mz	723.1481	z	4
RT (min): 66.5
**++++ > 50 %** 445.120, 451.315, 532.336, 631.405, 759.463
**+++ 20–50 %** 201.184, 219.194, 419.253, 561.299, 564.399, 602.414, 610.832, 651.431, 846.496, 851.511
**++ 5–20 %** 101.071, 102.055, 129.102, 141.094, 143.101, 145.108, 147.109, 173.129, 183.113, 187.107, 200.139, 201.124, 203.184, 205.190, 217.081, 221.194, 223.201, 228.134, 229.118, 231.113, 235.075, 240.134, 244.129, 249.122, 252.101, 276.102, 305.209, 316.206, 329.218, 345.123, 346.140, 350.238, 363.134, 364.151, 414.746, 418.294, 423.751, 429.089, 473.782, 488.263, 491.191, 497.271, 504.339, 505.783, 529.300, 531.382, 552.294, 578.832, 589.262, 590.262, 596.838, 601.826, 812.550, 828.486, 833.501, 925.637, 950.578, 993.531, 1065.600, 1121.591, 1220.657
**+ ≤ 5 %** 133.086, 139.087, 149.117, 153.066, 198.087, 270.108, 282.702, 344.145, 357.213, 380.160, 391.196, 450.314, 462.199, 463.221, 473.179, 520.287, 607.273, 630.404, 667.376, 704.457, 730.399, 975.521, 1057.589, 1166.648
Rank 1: (+304.21)-NLVQSM(+15.99)QVLSGVFTDVEASLK(+304.21)
Confidence in the match: almost certain, 99%
Modifications: an iTRAQ 8-plex tag on the N-terminus, oxidation on M6 and an iTRAQ 8-plex tag on K21
Elemental formula: C113[13C]14H213N31[15N]2O40S
Mass error: -5.0 ppm
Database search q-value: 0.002
Neutral mass: 2888.563 Da
Order not shown by the fragments: L9-F13, E17-A18
Ions assigned:
y_1 451.315
y_2 564.399
y_2^2+ 282.702
y_3 651.431
y_5 851.511
y_6 950.578
y_7 1065.600
y_8 1166.648
b_1 419.253
b_2 532.336
b_3 631.405
b_4 759.463
b_5 846.496
b_6 993.531
b_7 1121.591
b_8 1220.657
y_4-18 704.457
y_5-18 833.501
b_5-18 828.486
b_6-18 975.521
b_7-64 1057.589
a_2 504.339
LS-28 internal 173.129
LS-18 internal 183.113
VQ-28 internal 200.139
LS internal 201.124
TD internal 217.081
VQ internal 228.134
VE internal 229.118
FT-18 internal 231.113
SM(+15.99) internal 235.075
SGV internal 244.129
FT internal 249.122
M(+15.99)Q internal 276.102
DVE internal 344.145
QSM(+15.99)-18 internal 345.123
FTD-18 internal 346.140
VLSG internal 357.213
QSM(+15.99) internal 363.134
FTD internal 364.151
SGVF internal 391.196
VQSM(+15.99) internal 462.199
VFTD internal 463.221
QSM(+15.99)Q internal 491.191
immonium Q 101.071
immonium E 102.055
intact tag 305.209

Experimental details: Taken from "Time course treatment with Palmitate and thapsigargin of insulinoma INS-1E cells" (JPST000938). organism=Rattus rattus. Sample conditions: material: INS-1E insulinoma cells; strain: INS-1E. Enzyme: trypsin. Instrument and fragmentation method: LTQ Orbitrap Velos, HCD.